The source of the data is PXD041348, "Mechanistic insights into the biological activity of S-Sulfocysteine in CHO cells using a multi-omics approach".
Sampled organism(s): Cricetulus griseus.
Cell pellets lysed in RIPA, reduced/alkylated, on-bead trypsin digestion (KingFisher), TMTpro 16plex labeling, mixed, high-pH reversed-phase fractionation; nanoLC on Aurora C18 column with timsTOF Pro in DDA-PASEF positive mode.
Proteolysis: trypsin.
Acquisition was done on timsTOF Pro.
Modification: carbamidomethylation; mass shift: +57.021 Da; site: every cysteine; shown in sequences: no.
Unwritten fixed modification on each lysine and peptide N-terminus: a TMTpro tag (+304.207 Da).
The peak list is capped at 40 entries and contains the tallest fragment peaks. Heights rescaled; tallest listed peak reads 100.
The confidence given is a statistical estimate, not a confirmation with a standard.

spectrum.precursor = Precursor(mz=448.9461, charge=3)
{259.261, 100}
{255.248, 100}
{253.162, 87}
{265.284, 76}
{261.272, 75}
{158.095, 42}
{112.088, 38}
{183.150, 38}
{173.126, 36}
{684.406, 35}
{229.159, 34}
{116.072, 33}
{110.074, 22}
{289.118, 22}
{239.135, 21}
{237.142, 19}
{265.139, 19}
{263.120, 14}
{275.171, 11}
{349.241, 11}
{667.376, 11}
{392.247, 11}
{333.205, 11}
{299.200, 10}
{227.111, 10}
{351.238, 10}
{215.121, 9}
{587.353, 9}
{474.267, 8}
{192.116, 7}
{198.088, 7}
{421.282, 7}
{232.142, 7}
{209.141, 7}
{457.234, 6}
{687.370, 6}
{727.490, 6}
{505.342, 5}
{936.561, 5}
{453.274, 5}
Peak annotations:
* 232.14 = y_2
* 474.27 = y_4
* 587.35 = y_5
* 684.41 = y_6
* 392.25 = b_1
* 158.10 = y_1-NH3
* 667.38 = y_6-NH3
* 936.56 = y_8-NH3
* 112.09 = imm R-NH3
Candidate: SIRPLLEGR [fairly confident]
Formula: C53[13C]7H106N16[15N]2O16; Precursor mass error: -3.3 ppm; Explained intensity: 17%; Protein match: ATP-dependent RNA helicase (Ddx18, A0A9J7JSD0); Location: 196-204; Residues the ladder does not order: I2-R3, L6-E7, G8-R9